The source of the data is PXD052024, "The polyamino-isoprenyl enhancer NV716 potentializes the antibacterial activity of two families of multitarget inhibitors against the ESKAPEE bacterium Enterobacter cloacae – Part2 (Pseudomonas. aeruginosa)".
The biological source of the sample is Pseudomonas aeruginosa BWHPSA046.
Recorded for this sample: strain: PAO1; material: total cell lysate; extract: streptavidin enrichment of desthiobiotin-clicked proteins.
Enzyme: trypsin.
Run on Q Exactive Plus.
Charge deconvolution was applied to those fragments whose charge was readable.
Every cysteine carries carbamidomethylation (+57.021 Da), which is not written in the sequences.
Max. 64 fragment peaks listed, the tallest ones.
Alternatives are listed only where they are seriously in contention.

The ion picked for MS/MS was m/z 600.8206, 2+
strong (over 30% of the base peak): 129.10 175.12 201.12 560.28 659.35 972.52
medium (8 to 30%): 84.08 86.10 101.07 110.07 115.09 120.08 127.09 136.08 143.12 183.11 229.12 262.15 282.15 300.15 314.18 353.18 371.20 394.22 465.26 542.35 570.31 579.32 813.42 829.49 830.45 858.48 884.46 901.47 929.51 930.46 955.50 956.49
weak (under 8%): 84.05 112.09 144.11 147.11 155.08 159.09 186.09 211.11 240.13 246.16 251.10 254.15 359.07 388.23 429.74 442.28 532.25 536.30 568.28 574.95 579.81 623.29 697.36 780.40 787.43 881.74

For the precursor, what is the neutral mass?
1199.627 Da, where the mass equals 2 times (m/z − 1.00728).

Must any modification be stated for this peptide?
No modifications to list.

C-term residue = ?
Arginine, written R.

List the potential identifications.
DLAELGRAEAR
Estimated confidence: 0.98
Close rivals: nothing close

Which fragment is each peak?
imm E-H2O 84.05; imm L/I 86.10; imm R-NH3 112.09; y1 175.12; a2 201.12; b2-H2O 211.11; b2 229.12; y2 246.16; b3-H2O 282.15; b3 300.15; y8-NH3 884.46; y8 901.47; y9 972.52

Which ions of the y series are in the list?
y1, y2, y8 and y9.

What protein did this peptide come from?
CN hydrolase domain-containing protein (ALP65_01202, A0A3M5D5I1), residues 62 to 72 (not unique: other genes encoding it, 7).

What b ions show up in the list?
b2 and b3.